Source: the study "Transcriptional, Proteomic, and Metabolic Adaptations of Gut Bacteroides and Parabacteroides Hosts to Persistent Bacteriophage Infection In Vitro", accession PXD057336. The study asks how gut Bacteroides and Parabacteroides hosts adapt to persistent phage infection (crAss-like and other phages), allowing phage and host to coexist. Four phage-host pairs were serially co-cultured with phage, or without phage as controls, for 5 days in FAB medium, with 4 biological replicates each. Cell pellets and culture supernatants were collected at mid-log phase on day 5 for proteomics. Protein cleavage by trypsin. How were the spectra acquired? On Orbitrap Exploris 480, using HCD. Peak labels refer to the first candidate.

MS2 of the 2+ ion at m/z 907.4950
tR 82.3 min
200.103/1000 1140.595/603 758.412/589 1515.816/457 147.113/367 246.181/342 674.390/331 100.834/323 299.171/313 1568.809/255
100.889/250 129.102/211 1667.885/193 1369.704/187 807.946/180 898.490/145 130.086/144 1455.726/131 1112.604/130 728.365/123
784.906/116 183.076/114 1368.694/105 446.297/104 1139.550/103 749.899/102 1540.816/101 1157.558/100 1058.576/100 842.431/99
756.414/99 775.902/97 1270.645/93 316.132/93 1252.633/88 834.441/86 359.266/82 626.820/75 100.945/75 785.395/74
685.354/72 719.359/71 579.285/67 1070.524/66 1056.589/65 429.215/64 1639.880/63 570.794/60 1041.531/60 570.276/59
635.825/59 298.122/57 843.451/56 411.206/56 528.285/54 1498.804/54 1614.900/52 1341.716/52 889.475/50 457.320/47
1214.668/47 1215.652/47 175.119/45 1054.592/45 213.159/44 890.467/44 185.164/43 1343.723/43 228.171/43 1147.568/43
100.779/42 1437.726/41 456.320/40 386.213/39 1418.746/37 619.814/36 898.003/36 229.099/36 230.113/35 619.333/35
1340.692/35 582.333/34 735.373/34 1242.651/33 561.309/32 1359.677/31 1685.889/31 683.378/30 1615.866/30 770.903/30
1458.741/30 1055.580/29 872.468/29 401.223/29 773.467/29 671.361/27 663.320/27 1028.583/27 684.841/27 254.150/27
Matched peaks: 147.113 [y1 +K], 246.181 [y2 +V], 359.266 [y3 +L], 446.297 [y4 +S], 674.390 [y6 +PM], 773.467 [y7 +V], 1058.576 [y10 +PGM], 1214.668 [y11 +R], 1515.816 [y14 +PGF], 758.412 [y14(2+)], 1614.900 [y15 +V], 807.946 [y15(2+)], 200.103 [b2 +AQ], 299.171 [b3 +V], 756.414 [b7], 1041.531 [b10 +PGM], 1140.595 [b11 +V], 619.333 [b12(2+) +P], 1368.694 [b13 +M], 684.841 [b13(2+)], 1455.726 [b14 +S], 728.365 [b14(2+)], 1568.809 [b15 +L], 784.906 [b15(2+)], 1667.885 [b16 +V], 834.441 [b16(2+)], 129.102 [y1-18], 130.086 [y1-17], 228.171 [y2-18], 1343.723 [y12-18], 1498.804 [y14-17], 749.899 [y14-17(2+)], 183.076 [b2-17], 1437.726 [b14-18], 719.359 [b14-18(2+)], 775.902 [b15-18(2+)], 1112.604 [a11], 1340.692 [a13], 1540.816 [a15], 1639.880 [a16], 898.490 [parent-18(2+)], 229.099 [int(PM)], 254.150 [int(VPG)], 298.122 [int(PMS-18)], 316.132 [int(PMS)], 429.215 [int(PMSL)], 528.285 [int(PMSLV)]
Best hit: AQVPGFRPGMVPMSLVK
Probability correct: 99%
Mods: none
Theoretical neutral mass: 1812.9743 Da
Cleavages seen: 11 of 16
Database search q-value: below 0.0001
Measured neutral mass: 1812.975 Da
Residues the ladder does not order: A1-Q2, P4-F6, P8-M10
Likely also present: IVLETDSPYLTPVPNR (2+, m/z 907.49): 175.119 [y1], 213.159 [b2], 386.213 [y3], 582.333 [y5], 671.361 [b6], 683.378 [y6], 1056.589 [y9]